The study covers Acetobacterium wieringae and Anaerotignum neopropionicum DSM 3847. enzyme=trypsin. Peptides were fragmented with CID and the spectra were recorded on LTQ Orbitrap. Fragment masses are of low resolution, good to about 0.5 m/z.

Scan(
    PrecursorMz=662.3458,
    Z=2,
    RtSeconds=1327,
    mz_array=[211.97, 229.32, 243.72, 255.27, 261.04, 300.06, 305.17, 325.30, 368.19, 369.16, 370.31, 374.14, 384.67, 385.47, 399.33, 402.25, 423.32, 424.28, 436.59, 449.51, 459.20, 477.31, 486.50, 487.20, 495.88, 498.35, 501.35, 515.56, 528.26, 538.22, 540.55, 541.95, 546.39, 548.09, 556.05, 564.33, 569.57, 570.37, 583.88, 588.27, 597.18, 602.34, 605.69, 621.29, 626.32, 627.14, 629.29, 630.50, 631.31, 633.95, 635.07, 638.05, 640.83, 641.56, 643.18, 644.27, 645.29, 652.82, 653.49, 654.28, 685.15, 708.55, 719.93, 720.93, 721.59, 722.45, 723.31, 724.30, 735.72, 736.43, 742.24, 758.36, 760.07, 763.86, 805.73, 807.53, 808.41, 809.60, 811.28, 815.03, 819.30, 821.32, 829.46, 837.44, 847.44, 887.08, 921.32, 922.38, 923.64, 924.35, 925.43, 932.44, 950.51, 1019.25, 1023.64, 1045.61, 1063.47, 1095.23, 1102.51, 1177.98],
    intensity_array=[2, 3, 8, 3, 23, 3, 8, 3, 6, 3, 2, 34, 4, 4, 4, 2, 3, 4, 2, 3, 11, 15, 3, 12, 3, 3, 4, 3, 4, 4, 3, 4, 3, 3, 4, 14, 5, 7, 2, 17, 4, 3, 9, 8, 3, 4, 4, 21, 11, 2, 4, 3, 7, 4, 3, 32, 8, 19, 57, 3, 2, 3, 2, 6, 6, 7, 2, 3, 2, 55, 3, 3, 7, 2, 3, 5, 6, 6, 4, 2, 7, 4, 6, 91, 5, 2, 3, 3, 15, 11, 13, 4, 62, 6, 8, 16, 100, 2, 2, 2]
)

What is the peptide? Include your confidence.
IM[Oxidation]ILTATSGDTGK
Posterior probability: 99%
Lower-ranked matches: none found

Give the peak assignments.
261.04 -> b2 | 305.17 -> y3 | 374.14 -> b3 | 459.20 -> a4 or y5-H2O | 477.31 -> y5 | 487.20 -> b4 | 564.33 -> y6 | 570.37 -> b5-H2O | 588.27 -> b5 | 605.69 -> y12^2 | 653.49 -> precursor-H2O^2 | 736.43 -> y8 | 829.46 -> b8-H2O | 837.44 -> y9 | 847.44 -> b8 | 932.44 -> y10-H2O | 950.51 -> y10 | 1045.61 -> y11-H2O | 1063.47 -> y11 | 1102.51 -> b11-H2O